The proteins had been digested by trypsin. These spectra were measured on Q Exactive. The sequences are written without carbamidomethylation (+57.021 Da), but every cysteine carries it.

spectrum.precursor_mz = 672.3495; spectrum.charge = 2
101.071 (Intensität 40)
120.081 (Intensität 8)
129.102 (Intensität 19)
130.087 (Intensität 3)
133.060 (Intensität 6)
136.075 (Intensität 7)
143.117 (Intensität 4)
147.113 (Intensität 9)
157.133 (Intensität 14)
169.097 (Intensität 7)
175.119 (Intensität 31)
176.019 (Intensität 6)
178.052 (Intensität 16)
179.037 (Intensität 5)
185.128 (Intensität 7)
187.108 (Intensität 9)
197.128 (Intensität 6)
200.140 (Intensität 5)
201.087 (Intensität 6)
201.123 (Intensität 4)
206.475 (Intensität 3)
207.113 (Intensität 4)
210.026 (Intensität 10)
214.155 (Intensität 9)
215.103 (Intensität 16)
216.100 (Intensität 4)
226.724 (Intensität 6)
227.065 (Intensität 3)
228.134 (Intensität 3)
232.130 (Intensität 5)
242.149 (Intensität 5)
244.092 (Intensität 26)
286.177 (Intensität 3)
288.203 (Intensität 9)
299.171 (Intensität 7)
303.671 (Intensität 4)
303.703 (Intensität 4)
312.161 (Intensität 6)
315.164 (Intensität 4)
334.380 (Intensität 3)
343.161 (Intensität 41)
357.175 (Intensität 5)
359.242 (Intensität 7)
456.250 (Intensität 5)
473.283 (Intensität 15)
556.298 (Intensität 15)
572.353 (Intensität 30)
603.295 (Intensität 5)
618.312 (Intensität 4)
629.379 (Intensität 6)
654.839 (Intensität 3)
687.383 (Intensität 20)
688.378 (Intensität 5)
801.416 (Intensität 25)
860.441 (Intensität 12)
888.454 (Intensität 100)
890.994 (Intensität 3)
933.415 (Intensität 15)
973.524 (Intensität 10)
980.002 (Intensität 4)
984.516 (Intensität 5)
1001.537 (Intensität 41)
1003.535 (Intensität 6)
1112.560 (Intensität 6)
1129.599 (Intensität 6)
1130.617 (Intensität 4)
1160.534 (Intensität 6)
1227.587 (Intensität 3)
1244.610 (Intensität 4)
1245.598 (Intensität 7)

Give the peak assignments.
101.071 is Q immonium | 157.133 is int. AI-28 | 175.119 is y1 | 185.128 is int. AI | 187.108 is a2 | 201.123 is int. LS | 214.155 is int. QL-28 | 215.103 is b2 | 216.100 is int. DQ-28 | 242.149 is int. QL | 244.092 is int. DQ | 288.203 is y2 | 299.171 is int. NAI | 315.164 is a3 | 343.161 is b3 | 357.175 is int. DQL | 359.242 is y3 | 456.250 is b4 | 473.283 is y4 | 556.298 is y10-18^2 | 572.353 is y5 | 687.383 is y6 | 801.416 is y7 | 888.454 is y8 | 984.516 is y9-17 | 1001.537 is y9 | 1112.560 is y10-17 | 1129.599 is y10 | 1227.587 is y11-17 | 1244.610 is y11

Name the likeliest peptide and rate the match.
VDQLSNDVNAIR [very high, 99%]

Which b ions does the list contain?
b2, b3 and b4.